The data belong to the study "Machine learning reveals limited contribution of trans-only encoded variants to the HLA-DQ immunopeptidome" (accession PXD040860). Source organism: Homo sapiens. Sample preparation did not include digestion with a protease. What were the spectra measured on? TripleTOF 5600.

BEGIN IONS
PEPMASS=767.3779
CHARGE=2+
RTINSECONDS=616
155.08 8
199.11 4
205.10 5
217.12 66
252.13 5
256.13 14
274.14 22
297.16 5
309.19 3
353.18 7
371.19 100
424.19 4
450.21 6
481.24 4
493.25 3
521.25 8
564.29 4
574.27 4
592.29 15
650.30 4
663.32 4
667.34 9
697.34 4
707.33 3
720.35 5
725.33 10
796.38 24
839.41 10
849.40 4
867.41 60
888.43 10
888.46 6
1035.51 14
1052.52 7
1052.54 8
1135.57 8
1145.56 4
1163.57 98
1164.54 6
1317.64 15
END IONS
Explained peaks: 371.19: y(4) | 1163.57: b(13) | 217.12: y(2) | 867.41: b(10) | 796.38: b(9) | 274.14: y(3) | 1317.64: b(15) | 256.13: y(3)-H2O | 1035.51: b(12) | 725.33: b(8) | 667.34: y(7) | 521.25: internal-PAGSHA | 155.08: internal-PG | 1135.57: a(13) | 353.18: y(4)-H2O | 450.21: internal-PAGSH | 297.16: internal-PAQ | 205.10: b(2) | 252.13: internal-PGP | 849.40: b(10)-H2O | 199.11: y(2)-H2O | 1145.56: b(13)-H2O | 481.24: y(5)-H2O | 707.33: b(8)-H2O
Top candidate: FGAPAGSHAAPAQPGPT
Confidence: secure, 99%
Molecular formula: C68H100N20O21 | Precursor mass error: +2.6 ppm | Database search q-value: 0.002 | Protein match: Clathrin light chain B (CLTB, P09497) | Residues: 44-60 | Organism: Homo sapiens | Neutral mass: 1532.741 Da